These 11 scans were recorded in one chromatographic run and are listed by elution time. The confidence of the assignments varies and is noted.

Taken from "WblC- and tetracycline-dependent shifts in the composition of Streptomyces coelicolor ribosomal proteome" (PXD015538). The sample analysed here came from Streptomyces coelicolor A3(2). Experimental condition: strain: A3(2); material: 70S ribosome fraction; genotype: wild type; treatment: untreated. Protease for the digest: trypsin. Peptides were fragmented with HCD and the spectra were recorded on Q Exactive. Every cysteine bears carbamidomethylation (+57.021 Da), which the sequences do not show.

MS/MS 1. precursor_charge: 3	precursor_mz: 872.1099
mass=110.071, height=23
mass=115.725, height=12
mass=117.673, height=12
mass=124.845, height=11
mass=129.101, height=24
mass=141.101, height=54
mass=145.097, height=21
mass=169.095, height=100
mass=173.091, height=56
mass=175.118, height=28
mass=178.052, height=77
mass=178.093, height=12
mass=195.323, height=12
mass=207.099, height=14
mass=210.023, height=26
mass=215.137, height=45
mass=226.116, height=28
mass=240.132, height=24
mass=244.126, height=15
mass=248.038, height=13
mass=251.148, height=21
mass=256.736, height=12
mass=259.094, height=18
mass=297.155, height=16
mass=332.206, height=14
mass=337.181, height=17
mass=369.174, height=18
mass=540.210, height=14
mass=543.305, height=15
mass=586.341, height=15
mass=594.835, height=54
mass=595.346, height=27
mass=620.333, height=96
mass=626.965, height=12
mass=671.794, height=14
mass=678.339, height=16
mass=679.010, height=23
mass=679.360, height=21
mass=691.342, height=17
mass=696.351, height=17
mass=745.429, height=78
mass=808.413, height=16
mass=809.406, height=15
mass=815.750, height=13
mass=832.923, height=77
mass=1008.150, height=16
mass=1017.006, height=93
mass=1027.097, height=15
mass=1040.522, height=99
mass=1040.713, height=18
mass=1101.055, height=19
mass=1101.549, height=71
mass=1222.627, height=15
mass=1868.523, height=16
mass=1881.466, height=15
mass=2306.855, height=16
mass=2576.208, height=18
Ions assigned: a_2 at 145.097 | b_2 at 173.091 | y_1 at 175.118 | b_3-H2O at 226.116 | internal-AAP at 240.132 | b_3 at 244.126 | internal-PQA at 297.155 | internal-PAAE at 369.174 | y_12++ at 620.333 | y_16++ at 832.923 | y_20++ at 1017.006 | y_22++ at 1101.055 | y_22++ isotope at 1101.549 | y_12-NH3 at 1222.627
Shortlist:
1. TAAPAPAPAAEPQAEPPAPSGGRFTPR with an M+2 precursor - 90%
Bonds covered: 7 of 26 | From protein: histidine kinase (cvnA2, O86522) | Residues: 46-72 | Order not fixed by the main ion series: T1-A2, P4-A5, P6-A7, P8-E11, P12-E15, P16-P26

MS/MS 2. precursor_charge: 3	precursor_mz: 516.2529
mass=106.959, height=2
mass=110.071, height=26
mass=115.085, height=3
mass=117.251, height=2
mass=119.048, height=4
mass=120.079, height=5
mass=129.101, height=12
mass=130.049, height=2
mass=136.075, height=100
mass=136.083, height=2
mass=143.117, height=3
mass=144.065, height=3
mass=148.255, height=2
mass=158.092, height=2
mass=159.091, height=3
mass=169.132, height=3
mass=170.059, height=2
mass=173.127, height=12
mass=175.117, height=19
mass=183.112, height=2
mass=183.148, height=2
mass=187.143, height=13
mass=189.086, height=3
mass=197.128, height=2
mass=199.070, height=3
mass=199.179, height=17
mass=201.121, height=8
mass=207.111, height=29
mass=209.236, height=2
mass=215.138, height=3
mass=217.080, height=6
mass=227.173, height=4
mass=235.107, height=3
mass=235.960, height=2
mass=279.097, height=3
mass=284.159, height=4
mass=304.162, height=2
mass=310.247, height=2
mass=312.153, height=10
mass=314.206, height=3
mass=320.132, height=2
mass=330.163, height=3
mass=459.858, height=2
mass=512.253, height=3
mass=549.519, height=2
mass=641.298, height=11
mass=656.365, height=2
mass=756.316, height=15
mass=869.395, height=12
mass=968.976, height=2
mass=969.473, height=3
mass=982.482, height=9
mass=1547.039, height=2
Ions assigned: immonium H at 110.071 | immonium Y at 136.075 | y_1-NH3 at 158.092 | y_1 at 175.117 | internal-TI-CO at 187.143 | internal-DT-CO at 189.086 | internal-TI-H2O at 197.128 | internal-DT-H2O at 199.070 | internal-II-CO at 199.179 | a_2 at 207.111 | internal-TI at 215.138 | internal-DT at 217.080 | internal-II at 227.173 | b_2 at 235.107 | internal-YD at 279.097 | y_2 at 304.162 | y_5-H2O++ at 312.153 | internal-DTI at 330.163 | y_4 at 512.253 | y_5 at 641.298 | y_6 at 756.316 | y_7 at 869.395 | y_8 at 982.482
Shortlist:
1. AYDTIIIDEAHER with an M+1 precursor - 99%
Bonds covered: 8 of 12 | From protein: RNA helicase (hrpA, Q9RKJ4) | Residues: 191-203 | Order not fixed by the main ion series: A1-Y2, D3-I5, A10-H11

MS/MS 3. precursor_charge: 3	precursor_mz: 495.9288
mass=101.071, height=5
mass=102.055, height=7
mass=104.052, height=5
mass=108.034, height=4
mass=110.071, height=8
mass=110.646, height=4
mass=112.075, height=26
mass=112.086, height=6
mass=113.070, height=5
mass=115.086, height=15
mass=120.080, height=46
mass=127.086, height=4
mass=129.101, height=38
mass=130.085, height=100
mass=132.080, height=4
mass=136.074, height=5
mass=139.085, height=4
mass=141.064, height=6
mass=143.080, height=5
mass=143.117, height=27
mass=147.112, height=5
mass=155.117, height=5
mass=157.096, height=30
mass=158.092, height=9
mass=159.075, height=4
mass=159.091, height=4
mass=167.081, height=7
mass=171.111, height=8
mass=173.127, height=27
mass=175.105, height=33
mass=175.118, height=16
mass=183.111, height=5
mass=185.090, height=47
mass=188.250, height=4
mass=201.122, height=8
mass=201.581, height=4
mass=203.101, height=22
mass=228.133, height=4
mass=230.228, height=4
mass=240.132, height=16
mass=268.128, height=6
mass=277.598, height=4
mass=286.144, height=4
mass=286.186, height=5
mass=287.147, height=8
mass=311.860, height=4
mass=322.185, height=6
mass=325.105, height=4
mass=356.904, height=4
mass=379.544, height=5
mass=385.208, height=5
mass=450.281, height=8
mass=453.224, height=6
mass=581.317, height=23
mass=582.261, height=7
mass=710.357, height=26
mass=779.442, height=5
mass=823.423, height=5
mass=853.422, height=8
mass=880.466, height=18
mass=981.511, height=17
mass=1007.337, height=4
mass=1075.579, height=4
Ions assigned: immonium E at 102.055 | immonium M at 104.052 | immonium R-NH3 at 112.086 | immonium F at 120.080 | y_1-H2O at 129.101 | y_1-NH3 at 130.085 | internal-TG-H2O at 141.064 | internal-GI-CO at 143.117 | y_1 at 147.112 | internal-TG at 159.075 | internal-GI at 171.111 | internal-TV-CO at 173.127 | a_2 at 175.105 | internal-TV-H2O at 183.111 | b_2-H2O at 185.090 | internal-TV at 201.122 | b_2 at 203.101 | y_2-NH3 at 286.186 | y_3 at 450.281 | y_4 at 581.317 | y_5 at 710.357 | y_7 at 880.466 | y_8 at 981.511
Shortlist:
1. TTTTVTGIEMFRK with an M+1 precursor - 99%
Bonds covered: 7 of 12 | From protein: Elongation factor Tu-1 (tuf1, P40174) | Residues: 255-267 | Order not fixed by the main ion series: T3-V5, G7-I8, F11-R12

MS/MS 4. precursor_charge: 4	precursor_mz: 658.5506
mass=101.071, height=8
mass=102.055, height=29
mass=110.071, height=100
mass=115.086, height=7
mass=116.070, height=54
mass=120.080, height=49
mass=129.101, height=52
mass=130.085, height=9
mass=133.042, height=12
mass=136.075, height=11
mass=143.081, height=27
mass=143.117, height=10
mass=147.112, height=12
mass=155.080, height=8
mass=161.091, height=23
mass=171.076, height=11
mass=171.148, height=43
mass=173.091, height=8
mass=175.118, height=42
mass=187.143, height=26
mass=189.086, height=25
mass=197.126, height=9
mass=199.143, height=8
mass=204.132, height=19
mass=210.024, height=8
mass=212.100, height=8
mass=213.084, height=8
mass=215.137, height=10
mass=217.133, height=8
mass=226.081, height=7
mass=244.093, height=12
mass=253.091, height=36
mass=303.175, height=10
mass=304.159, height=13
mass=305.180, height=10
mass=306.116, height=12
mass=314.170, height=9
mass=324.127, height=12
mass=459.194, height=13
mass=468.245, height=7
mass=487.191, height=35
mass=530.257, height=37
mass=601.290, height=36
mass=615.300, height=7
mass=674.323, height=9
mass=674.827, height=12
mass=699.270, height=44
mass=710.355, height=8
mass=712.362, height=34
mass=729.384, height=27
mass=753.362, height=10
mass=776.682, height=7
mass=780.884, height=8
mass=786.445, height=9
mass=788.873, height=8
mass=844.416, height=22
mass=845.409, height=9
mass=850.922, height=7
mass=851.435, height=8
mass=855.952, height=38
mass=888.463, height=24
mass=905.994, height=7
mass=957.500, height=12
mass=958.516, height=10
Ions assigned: immonium Q at 101.071 | immonium E at 102.055 | immonium H at 110.071 | immonium F at 120.080 | immonium Y at 136.075 | y_1 at 175.118 | internal-PD at 213.084 | internal-NE-H2O at 226.081 | internal-NE at 244.093 | b_2 at 253.091 | y_2 at 304.159 | b_3-H2O at 306.116 | b_3 at 324.127 | a_4 at 459.194 | b_4 at 487.191 | y_4 at 530.257 | y_5 at 601.290 | y_11++ at 674.323 | y_11++ isotope at 674.827 | b_6 at 699.270 | y_6-NH3 at 712.362 | y_6 at 729.384 | y_13++ at 753.362 | b_21+++ at 776.682 | y_14++ at 788.873 | y_7 at 844.416 | y_8 at 957.500
Shortlist:
1. HDAYPDINEASAFDQIDKAPEER - 99%
Precursor error: -5.8 ppm | Bonds covered: 14 of 22 | From protein: Elongation factor Tu-1 (tuf1, P40174) | Residues: 37-59 | Order not fixed by the main ion series: H1-D2, P5-D6, I7-E9, S11-A12, F13-Q15, P20-E21

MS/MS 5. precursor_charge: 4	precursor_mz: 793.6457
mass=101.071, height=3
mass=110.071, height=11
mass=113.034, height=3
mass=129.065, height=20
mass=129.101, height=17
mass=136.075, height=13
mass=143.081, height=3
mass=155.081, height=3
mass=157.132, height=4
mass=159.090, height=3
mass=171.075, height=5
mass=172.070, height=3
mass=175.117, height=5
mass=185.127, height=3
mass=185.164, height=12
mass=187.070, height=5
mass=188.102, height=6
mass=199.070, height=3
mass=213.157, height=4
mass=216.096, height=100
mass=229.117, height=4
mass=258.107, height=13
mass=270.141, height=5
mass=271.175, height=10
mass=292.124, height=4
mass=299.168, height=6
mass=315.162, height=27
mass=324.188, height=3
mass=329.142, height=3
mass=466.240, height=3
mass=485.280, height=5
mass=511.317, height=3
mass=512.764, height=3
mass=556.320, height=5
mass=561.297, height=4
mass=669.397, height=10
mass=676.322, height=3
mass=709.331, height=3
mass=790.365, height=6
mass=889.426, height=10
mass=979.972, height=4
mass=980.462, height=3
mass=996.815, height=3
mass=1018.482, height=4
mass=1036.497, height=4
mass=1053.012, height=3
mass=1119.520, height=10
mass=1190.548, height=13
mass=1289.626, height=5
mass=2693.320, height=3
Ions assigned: immonium Q at 101.071 | immonium H at 110.071 | internal-AG at 129.065 | y_1-H2O at 129.101 | immonium Y at 136.075 | internal-IA-CO at 157.132 | internal-IA at 185.127 | internal-VI-CO at 185.164 | internal-GE at 187.070 | a_2 at 188.102 | b_2-NH3 at 199.070 | internal-VI at 213.157 | b_2 at 216.096 | internal-EV at 229.117 | internal-AGE at 258.107 | internal-QVA at 299.168 | b_3 at 315.162 | internal-VND at 329.142 | y_4 at 561.297 | y_5 at 676.322 | y_6 at 790.365 | y_7 at 889.426 | y_17++ at 979.972 | y_8 at 1018.482 | y_9 at 1119.520 | y_10 at 1190.548 | y_11 at 1289.626
Shortlist:
1. TNVIAGEAGGITQHIGAYQVATEVNDEERK with an M+1 precursor - 90%
Bonds covered: 11 of 29 | From protein: Translation initiation factor IF-2 (infB, Q8CJQ8) | Residues: 551-580 | Order not fixed by the main ion series: T1-N2, I4-Q13, H14-Q19, E27-K30

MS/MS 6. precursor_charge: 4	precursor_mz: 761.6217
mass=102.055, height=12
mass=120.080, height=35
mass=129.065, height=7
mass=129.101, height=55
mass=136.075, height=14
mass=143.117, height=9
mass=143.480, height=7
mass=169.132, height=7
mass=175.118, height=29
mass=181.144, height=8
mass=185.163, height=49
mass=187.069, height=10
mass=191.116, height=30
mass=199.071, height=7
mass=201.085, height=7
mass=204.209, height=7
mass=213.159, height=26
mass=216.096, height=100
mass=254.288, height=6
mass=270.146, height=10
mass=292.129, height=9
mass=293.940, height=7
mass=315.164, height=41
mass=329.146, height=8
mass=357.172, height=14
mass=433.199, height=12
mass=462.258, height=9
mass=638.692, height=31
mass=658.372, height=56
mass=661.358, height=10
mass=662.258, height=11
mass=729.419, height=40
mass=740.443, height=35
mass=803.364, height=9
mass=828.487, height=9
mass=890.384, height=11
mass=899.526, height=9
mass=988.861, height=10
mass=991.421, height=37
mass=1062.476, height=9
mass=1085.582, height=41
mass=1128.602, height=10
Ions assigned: immonium E at 102.055 | immonium Y at 136.075 | y_1 at 175.118 | b_2-NH3 at 199.071 | b_2 at 216.096 | internal-GAY at 292.129 | b_3 at 315.164 | internal-VND at 329.146 | y_3 at 433.199 | y_5 at 662.258 | y_7 at 890.384 | y_8 at 991.421 | y_9 at 1062.476
Shortlist:
1. TNVIAGEAGGITQHIGAYQVATEVNDEER with an M+1 precursor - 90%
Bonds covered: 8 of 28 | From protein: Translation initiation factor IF-2 (infB, Q8CJQ8) | Residues: 551-579 | Order not fixed by the main ion series: T1-N2, I4-V20, E23-V24, N25-D26

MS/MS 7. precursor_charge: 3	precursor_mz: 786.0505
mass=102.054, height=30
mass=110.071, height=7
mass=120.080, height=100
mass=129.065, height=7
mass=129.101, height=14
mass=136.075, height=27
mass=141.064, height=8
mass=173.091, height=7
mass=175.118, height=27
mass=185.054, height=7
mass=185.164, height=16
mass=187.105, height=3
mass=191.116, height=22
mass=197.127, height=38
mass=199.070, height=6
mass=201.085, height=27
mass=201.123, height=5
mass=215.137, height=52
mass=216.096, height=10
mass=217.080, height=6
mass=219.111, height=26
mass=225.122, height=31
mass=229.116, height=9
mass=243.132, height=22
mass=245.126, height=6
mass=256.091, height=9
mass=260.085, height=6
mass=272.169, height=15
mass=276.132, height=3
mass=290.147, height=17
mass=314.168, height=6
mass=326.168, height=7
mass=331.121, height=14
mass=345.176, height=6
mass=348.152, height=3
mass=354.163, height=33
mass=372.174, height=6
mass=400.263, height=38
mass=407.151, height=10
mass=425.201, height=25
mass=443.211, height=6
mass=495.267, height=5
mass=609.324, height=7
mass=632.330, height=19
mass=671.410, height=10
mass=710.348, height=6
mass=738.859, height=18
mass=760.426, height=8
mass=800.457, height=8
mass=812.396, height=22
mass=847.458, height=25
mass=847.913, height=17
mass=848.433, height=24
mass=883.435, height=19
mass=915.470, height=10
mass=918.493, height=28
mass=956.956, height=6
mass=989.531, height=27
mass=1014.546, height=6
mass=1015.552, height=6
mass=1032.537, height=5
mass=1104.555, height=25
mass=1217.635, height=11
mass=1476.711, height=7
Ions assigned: a_1 at 102.054 | immonium F at 120.080 | internal-EA-CO at 173.091 | y_1 at 175.118 | internal-AF-CO at 191.116 | internal-EA at 201.085 | internal-DL-CO at 201.123 | a_2 at 215.137 | internal-SQ at 216.096 | internal-AF at 219.111 | b_2-H2O at 225.122 | internal-DL at 229.116 | b_2 at 243.132 | internal-GSD at 260.085 | internal-AFG at 276.132 | internal-AFA at 290.147 | internal-LEA at 314.168 | internal-EAF at 348.152 | b_3-H2O at 354.163 | b_3 at 372.174 | internal-FGSD at 407.151 | b_4-H2O at 425.201 | b_4 at 443.211 | y_9++ at 495.267 | y_11++ at 609.324 | y_5 at 632.330 | y_13++ at 710.348 | y_14++ at 738.859 | y_6 at 760.426 | y_15++ at 812.396 | y_7 at 847.458 | y_16++ at 847.913 | y_17++ at 883.435 | y_8 at 918.493 | y_18++ at 956.956 | y_9 at 989.531 | y_10 at 1104.555 | y_11 at 1217.635 | y_14 at 1476.711
Shortlist:
1. ELEAFAAFGSDLDAASKSQLER with an M+1 precursor - 99%
Bonds covered: 16 of 21 | From protein: ATP synthase subunit alpha (atpA, Q9K4D5) | Residues: 403-424 | Order not fixed by the main ion series: E1-L2, S10-D11, S18-E21

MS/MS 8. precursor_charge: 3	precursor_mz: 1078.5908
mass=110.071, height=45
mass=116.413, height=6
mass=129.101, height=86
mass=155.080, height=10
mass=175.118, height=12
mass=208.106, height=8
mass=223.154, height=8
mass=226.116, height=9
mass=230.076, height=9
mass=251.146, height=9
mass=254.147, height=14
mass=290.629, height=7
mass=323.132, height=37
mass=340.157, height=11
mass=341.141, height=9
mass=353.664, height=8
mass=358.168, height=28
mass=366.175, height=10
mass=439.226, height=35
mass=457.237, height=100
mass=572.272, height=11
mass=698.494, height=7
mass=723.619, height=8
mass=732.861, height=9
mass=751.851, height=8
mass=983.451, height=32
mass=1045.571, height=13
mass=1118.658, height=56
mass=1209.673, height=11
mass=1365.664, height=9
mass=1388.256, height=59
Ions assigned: immonium H at 110.071 | internal-PG at 155.080 | y_1 at 175.118 | internal-LH-CO at 223.154 | b_2 at 230.076 | internal-LH at 251.146 | internal-VPG at 254.147 | b_3-H2O at 340.157 | b_3-NH3 at 341.141 | b_3 at 358.168 | b_4-H2O at 439.226 | b_4 at 457.237 | y_6 at 698.494 | y_10 at 1118.658 | y_26++ at 1388.256
Shortlist:
1. DNKVPGVLYGHGSDPLHLTLPGHELLLALR with an M+2 precursor - 60%
2. none of these - 40%

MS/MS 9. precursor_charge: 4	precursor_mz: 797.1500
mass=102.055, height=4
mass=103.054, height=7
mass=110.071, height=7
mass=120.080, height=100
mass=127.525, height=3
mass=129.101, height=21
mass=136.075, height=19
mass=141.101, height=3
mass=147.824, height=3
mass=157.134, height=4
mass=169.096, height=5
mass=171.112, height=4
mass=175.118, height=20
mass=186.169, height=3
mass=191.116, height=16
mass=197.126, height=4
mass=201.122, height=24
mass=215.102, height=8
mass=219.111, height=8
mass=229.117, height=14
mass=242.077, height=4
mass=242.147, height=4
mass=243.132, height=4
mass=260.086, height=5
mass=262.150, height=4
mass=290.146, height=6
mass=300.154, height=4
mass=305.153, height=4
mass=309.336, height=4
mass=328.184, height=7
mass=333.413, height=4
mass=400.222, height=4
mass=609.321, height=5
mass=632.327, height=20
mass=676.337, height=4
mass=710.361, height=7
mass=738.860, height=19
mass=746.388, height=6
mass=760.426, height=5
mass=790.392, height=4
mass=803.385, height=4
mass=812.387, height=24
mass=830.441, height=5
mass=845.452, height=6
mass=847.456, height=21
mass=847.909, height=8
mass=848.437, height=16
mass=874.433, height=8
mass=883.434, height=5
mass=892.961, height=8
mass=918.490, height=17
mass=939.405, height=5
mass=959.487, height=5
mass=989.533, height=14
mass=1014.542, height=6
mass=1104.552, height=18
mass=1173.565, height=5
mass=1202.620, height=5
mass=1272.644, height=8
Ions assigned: immonium E at 102.055 | immonium F at 120.080 | y_1 at 175.118 | internal-AF-CO at 191.116 | internal-DL-CO at 201.122 | b_2 at 215.102 | internal-AF at 219.111 | internal-DL at 229.117 | internal-GSD-H2O at 242.077 | internal-QL at 242.147 | internal-EL at 243.132 | internal-GSD at 260.086 | internal-AFA at 290.146 | internal-DLA at 300.154 | b_3 at 328.184 | y_3-NH3 at 400.222 | y_11++ at 609.321 | y_5 at 632.327 | b_12++ at 710.361 | y_14++ at 738.860 | y_6 at 760.426 | y_15-H2O++ at 803.385 | y_15++ at 812.387 | b_7 at 830.441 | y_7 at 847.456 | y_16++ at 847.909 | b_16-H2O++ at 874.433 | b_16++ at 883.434 | y_8 at 918.490 | b_8 at 959.487 | y_9 at 989.533 | y_10 at 1104.552 | b_11 at 1272.644
Shortlist:
1. VDLAQFRELEAFAAFGSDLDAASKSQLER with an M+1 precursor - 99%
Bonds covered: 18 of 28 | From protein: ATP synthase subunit alpha (atpA, Q9K4D5) | Residues: 396-424 | Order not fixed by the main ion series: V1-D2, A4-R7, L9-A11, S17-D18, S25-E28

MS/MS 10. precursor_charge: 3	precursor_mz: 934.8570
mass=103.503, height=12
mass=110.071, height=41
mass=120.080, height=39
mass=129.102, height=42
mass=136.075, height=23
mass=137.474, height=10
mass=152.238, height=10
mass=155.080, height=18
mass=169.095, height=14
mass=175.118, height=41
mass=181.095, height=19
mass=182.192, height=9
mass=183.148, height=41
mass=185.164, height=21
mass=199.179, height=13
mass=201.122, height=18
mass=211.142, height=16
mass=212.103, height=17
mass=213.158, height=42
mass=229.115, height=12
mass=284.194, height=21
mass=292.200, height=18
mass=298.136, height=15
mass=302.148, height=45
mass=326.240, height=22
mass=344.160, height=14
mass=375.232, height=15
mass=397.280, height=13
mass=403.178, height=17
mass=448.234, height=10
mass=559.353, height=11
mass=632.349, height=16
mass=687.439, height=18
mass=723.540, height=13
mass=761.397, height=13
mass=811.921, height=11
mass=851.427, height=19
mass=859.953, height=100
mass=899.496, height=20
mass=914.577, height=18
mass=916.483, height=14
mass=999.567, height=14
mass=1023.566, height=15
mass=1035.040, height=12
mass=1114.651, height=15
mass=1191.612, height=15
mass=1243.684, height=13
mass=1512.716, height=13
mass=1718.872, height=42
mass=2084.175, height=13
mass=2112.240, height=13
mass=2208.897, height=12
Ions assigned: immonium F at 120.080 | immonium Y at 136.075 | y_1 at 175.118 | internal-ALV at 284.194 | b_3 at 302.148 | internal-LVI at 326.240 | y_3 at 375.232 | internal-ALVI at 397.280 | y_5 at 559.353 | y_6 at 687.439 | y_15++ at 859.953 | y_8 at 914.577 | y_16++ at 916.483 | y_10 at 1114.651 | y_11 at 1243.684
Shortlist:
1. FGPLGTALVIIPTYNEAENIKAIVTR with an M+2 precursor - 90%
Bonds covered: 10 of 25 | From protein: Glycosyl transferase (SCO1423, Q9RKY2) | Residues: 17-42 | Order not fixed by the main ion series: F1-P3, L4-I10, P12-N15, A17-E18, N19-I20, A22-I23, V24-T25

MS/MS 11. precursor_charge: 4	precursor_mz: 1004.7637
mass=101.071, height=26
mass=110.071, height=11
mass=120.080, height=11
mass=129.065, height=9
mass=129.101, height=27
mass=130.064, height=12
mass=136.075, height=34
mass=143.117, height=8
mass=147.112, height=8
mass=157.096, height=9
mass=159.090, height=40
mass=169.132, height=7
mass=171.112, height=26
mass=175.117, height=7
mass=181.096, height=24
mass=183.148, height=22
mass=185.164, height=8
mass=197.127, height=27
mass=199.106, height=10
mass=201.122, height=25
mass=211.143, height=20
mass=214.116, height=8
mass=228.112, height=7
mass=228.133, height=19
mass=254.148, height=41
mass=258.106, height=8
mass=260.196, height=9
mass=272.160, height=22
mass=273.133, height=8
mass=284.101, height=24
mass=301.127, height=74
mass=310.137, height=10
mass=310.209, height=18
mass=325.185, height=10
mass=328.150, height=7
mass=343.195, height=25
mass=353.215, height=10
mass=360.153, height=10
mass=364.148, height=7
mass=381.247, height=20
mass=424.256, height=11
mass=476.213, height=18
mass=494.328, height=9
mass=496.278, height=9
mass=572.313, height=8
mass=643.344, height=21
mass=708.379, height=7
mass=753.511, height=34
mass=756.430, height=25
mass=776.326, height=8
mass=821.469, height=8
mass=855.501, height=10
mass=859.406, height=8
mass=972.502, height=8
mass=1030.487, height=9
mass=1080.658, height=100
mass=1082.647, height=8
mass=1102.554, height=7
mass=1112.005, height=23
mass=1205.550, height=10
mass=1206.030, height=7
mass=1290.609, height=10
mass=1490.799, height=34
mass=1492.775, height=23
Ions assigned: immonium Q at 101.071 | immonium H at 110.071 | y_1-H2O at 129.101 | immonium Y at 136.075 | y_1 at 147.112 | immonium W at 159.090 | internal-GVG at 214.116 | internal-VGA at 228.133 | y_2 at 260.196 | a_2 at 273.133 | b_2 at 301.127 | internal-PTE-H2O at 310.137 | internal-PVL at 310.209 | internal-PTE at 328.150 | internal-PVLA at 381.247 | internal-PTYN at 476.213 | internal-PVLAI at 494.328 | y_7 at 753.511 | b_6 at 776.326 | b_18++ at 1030.487 | y_10 at 1080.658 | b_19++ at 1112.005
Shortlist:
1. YHPTYNPSVMEVDAERVAYWLGVGAQPTEPVLAILK with an M+2 precursor - 60%
2. none of these - 40%